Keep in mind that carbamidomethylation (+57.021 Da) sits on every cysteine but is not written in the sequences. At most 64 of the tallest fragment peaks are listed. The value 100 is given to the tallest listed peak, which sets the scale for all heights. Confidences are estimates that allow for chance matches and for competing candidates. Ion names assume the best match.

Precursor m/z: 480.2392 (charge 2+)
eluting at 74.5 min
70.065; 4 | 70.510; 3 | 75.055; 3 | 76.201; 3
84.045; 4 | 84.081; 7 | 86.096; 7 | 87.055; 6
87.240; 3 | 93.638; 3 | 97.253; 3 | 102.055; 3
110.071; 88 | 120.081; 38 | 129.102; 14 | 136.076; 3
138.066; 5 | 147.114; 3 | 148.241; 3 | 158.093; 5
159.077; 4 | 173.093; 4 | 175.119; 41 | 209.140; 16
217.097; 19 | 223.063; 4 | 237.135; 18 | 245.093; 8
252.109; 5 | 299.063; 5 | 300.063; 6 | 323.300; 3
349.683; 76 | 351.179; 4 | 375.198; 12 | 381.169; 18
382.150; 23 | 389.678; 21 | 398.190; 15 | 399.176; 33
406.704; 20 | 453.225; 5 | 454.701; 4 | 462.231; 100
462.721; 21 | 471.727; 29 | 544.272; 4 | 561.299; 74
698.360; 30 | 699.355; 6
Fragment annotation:
y1 +R 175.119
y3 +AE 375.198
y4 +S 462.231
y5 +V 561.299
y6 +H 698.360
y6++ 349.683
y7++ +N 406.704
b3 +FNH 399.176
y1-NH3 158.093
y5-NH3 544.272
y7-NH3++ 398.190
b2-NH3 245.093
b3-H2O 381.169
b3-NH3 382.150
prec-NH3++ 471.727
int. SA 159.077
int. HV-CO 209.140
int. HV 237.135
int. NH 252.109
int. NHV 351.179
imm(E-H2O) 84.045
imm(N) 87.055
imm(E) 102.055
imm(H) 110.071
imm(F) 120.081
Interpretation: FNHVSAER - almost certain, 99%
Mods: none
Elemental formula: C41H62N14O13
Explained intensity: 80%
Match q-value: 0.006
From protein: Glucokinase (glk, O25731)
Neutral mass: 958.464 Da

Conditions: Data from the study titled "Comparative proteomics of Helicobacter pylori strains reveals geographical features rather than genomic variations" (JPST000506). Experimental condition: organism: Helicobacter pylori. The digest was prepared with trypsin.